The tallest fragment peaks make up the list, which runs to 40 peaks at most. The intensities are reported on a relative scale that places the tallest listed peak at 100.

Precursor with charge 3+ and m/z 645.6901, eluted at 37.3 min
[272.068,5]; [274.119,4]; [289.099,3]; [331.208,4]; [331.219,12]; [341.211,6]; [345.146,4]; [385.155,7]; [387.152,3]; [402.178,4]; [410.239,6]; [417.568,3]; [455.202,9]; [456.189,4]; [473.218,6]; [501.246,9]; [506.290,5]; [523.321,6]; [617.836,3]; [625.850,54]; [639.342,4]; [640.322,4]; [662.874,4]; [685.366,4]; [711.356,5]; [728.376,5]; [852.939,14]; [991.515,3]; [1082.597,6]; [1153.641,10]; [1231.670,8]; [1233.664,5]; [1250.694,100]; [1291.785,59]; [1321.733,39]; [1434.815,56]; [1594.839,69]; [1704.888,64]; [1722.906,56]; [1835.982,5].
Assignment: VIQC(cam)LAPAAGLLANPDRR (confidence 99%)
Modified residues: carbamidomethylation on C4
Precursor mass error: -1.8 ppm
Bonds covered: 11 of 17
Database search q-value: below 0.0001
From protein: histidine kinase (CCNA_03171, A0A0H3CCG2)
Location: 287-304
Species: Caulobacter vibrioides
Neutral mass: 1934.048 Da
Annotated peaks: 331.219 y2+ | 728.376 y6+ | 506.290 y9++ | 1082.597 y10+ | 1153.641 y11+ | 1250.694 y12+ | 625.850 y12++ | 1321.733 y13+ | 1434.815 y14+ | 1594.839 y15+ | 1722.906 y16+ | 1835.982 y17+ | 501.246 b4+ | 685.366 b6+ | 640.322 y5-NH3+ | 711.356 y6-NH3+ | 1233.664 y12-NH3+ | 1704.888 y16-H2O+ | 852.939 y16-H2O++ | 274.119 internal C(cam)L | 402.178 internal IQC(cam) | 410.239 internal PAAGL | 473.218 internal QC(cam)LA | 523.321 internal PAAGLL

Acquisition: This one is from Caulobacter vibrioides NA1000. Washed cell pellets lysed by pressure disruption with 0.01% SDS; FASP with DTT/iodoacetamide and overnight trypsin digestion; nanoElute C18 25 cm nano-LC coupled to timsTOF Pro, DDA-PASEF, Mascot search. Sample details: strain: NA1000; material: whole cells. Cleavage enzyme: trypsin. The spectra were recorded on timsTOF Pro.